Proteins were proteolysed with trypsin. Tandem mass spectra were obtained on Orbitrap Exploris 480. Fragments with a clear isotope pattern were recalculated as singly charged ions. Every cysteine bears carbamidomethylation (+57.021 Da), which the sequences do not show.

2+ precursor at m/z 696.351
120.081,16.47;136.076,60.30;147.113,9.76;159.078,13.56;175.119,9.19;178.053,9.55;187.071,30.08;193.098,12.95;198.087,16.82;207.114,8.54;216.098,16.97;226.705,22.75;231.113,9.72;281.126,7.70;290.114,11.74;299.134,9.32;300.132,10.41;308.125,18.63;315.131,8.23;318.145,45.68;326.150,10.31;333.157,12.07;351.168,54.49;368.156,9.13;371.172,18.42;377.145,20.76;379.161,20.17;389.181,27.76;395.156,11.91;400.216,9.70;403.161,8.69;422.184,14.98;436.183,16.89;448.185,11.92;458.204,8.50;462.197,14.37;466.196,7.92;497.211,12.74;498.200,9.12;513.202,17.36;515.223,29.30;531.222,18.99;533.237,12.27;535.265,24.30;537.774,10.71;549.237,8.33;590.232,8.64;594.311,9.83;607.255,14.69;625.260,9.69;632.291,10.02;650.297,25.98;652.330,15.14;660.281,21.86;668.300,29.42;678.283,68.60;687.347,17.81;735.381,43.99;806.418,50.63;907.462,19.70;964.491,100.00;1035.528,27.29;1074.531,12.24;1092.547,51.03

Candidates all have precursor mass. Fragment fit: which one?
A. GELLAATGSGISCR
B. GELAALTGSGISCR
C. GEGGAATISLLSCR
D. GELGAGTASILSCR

Selected: D, GELGAGTASILSCR.

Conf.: 99%
Fragment assignments:
y1 +R	175.12
y3 +SC	422.18
y4 +L	535.27
y6 +SI	735.38
y7 +A	806.42
y8 +T	907.46
y9 +G	964.49
y10 +A	1035.53
y11 +G	1092.55
b2 +GE	187.07
y11-18	1074.53
y11-18^2+	537.77
y12-18^2+	594.31
a2	159.08
p-18^2+	687.35